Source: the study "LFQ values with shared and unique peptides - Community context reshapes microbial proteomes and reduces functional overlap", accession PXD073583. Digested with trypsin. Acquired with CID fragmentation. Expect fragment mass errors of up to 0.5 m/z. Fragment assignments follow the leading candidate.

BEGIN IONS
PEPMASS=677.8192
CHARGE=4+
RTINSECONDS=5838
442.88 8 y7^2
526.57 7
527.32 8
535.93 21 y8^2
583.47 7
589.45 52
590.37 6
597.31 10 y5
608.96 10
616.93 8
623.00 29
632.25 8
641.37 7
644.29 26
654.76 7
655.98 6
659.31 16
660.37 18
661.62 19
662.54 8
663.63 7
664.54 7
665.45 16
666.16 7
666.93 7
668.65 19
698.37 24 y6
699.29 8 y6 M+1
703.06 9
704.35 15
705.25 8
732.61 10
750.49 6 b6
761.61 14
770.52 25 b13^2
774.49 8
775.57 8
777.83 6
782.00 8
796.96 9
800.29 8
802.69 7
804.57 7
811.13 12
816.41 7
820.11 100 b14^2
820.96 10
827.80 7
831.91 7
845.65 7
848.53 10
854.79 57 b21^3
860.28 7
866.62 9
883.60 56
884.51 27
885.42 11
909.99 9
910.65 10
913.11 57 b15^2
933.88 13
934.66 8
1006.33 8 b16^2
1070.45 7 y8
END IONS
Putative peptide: DKYIVMDENSKDTVWWTTEGYK, high
Mods: none | Molecular formula: C122H178N28O40S | Calculated monoisotopic mass: 2707.2476 Da | Cleavages seen: 7 of 21 | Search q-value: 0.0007 | Organism: Butyrivibrio fibrisolvens | Order taken from the database: D1-M6, D7-T13, T18-Y21